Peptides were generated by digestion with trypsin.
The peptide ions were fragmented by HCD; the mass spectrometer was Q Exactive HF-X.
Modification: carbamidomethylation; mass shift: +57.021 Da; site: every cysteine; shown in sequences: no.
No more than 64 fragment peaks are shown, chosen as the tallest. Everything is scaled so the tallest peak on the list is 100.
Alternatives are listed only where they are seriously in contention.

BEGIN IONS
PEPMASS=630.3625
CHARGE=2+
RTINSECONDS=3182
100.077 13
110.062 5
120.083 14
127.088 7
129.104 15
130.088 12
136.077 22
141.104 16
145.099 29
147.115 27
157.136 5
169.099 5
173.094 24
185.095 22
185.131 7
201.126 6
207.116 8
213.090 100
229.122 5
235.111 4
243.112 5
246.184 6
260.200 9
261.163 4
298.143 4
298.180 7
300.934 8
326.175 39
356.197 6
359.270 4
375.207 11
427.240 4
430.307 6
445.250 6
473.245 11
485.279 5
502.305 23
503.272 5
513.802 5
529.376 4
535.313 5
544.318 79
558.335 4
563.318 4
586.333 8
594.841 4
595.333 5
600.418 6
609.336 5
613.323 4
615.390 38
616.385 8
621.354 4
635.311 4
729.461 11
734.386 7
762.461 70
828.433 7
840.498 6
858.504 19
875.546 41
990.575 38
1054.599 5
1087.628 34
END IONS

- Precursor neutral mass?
  Evaluating 2 × (m/z − 1.00728) gives 1258.710 Da.

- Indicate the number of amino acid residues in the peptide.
  It contains 11 residues.

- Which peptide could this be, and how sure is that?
  * ATPDIFLNQIK [99%]

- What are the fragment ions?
    120.08 imm(F)
  129.10 y1-H2O
  130.09 y1-NH3
  145.10 a2
  147.12 y1
  173.09 b2
  185.10 int. PD-CO
  201.13 int. DI-CO
  213.09 int. PD
  229.12 int. DI
  243.11 int. NQ
  260.20 y2
  261.16 int. IF
  326.18 int. PDI
  356.20 int. LNQ
  375.21 int. FLN
  473.25 int. PDIF
  485.28 y4-NH3
  502.31 y4
  535.31 y9-H2O 2+
  544.32 y9 2+
  586.33 y10-NH3 2+
  594.84 y10 2+
  615.39 y5
  621.35 prec-H2O 2+
  762.46 y6
  875.55 y7
  990.58 y8
  1087.63 y9

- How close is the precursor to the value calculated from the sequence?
  Calculation gives m/z 630.3533, hence an error of +14.5 ppm.